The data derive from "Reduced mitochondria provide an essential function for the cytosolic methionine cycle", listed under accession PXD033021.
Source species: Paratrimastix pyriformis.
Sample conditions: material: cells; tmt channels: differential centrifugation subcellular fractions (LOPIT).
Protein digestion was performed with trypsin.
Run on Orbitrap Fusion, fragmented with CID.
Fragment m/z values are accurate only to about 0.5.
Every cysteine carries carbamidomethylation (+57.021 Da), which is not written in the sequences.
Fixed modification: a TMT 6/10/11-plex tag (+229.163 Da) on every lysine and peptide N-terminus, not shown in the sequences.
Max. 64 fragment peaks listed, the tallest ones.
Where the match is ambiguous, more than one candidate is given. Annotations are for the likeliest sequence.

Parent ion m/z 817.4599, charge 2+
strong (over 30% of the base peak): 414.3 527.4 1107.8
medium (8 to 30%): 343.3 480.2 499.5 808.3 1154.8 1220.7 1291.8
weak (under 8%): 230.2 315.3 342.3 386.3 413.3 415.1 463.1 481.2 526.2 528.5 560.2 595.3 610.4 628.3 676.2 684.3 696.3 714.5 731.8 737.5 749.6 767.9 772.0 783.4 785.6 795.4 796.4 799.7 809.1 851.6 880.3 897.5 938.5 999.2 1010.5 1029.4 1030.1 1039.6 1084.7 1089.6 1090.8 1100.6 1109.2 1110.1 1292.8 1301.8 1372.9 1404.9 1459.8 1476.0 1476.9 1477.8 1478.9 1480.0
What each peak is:
ion	m/z
y4	480.2
y7	783.4
y8	897.5
y9	1010.5
y10	1107.8
y11	1220.7
y12	1291.8
b1	343.3
b2	414.3
b3	527.4
b5	737.5
b6	851.6
b9	1154.8
b10	1301.8
b11	1372.9
y10-H2O	1089.6
a2	386.3
a3	499.5
precursor-H2O²⁺	808.3
b2 13C	415.1
y4 13C	481.2
b3 13C	528.5
y12 13C	1292.8
Plausible peptides:
#1 LAIPLNSTDFASR (prob. 99%)
Mods: only the fixed ones
Elemental formula: C70[13C]4H121N18[15N]O22
Calculated mass: 1632.9038 Da
Matched intensity: 77%
Bonds covered: 9 of 12
From protein: RNA helicase (PAPYR_278, A0ABQ8UVB4)
Protein's organism: Paratrimastix pyriformis
Precursor neutral mass: 1632.905 Da